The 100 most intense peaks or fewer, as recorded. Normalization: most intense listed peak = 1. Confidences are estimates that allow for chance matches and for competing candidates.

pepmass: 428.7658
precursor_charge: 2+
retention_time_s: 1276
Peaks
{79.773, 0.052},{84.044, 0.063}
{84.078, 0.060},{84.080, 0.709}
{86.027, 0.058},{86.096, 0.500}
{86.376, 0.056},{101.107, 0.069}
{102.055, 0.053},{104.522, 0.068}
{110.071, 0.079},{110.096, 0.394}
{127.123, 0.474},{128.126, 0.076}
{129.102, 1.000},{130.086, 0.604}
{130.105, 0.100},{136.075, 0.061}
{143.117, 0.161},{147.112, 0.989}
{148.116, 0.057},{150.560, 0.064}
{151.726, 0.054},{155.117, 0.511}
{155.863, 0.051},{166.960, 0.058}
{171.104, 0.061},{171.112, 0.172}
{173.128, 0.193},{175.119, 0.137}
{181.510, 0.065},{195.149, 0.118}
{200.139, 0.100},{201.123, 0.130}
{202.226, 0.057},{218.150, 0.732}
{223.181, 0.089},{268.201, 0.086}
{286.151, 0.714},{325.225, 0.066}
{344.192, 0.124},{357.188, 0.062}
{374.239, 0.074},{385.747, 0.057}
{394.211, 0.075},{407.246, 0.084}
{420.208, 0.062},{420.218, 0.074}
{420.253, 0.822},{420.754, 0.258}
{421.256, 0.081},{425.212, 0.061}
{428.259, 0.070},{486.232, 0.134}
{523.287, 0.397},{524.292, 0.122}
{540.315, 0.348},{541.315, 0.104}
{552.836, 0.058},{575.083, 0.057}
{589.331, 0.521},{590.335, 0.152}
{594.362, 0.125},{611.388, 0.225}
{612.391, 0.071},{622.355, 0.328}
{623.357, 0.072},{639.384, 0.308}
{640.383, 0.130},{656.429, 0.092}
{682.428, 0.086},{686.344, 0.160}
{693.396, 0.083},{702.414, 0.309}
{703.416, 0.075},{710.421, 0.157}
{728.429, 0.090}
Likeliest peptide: (+26)-KLGGTGVAK
P(correct): 0.90
Calculated monoisotopic mass: 855.5178 Da; Matched intensity: 74%; Bonds covered: 7 of 8; Observed mass: 855.517 Da; Residues the ladder does not order: G4-T5
Ions assigned:
imm. K-NH3	84.080
imm. L/I	86.096
imm. K	101.107
a1	127.123
a1 isotope	128.126
y1-H2O	129.102
y1-NH3	130.086
y1-H2O isotope	130.105
int LG-CO	143.117
y1	147.112
y1 isotope	148.116
b1	155.117
int LG	171.112
y2-H2O	200.139
y2-NH3	201.123
y2	218.150
b2	268.201
b3	325.225
y4	374.239
p-NH3++	420.253
p-NH3++ isotope	420.754
p-NH3++ 2nd isotope	421.256
b6-NH3	523.287
b6-NH3 isotope	524.292
b6	540.315
b6 isotope	541.315
y7	589.331
y7 isotope	590.335
a7	611.388
a7 isotope	612.391
b7-NH3	622.355
b7-NH3 isotope	623.357
b7	639.384
b7 isotope	640.383
a8	682.428
b8-NH3	693.396
y8	702.414
y8 isotope	703.416
b8	710.421

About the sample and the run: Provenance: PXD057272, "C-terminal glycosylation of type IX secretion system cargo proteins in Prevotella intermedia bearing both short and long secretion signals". Derived from Prevotella intermedia ATCC 25611 = DSM 20706. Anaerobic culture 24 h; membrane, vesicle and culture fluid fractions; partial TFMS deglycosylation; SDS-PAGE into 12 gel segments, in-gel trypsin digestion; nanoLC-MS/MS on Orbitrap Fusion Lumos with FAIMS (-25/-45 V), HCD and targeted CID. Recorded for this sample: strain: ATCC 25611; medium: brain-heart infusion and tryptic soy broth with hemin, vitamin K and cysteine; time: 24 h growth. For digestion, trypsin was used. Instrument: Orbitrap Fusion Lumos.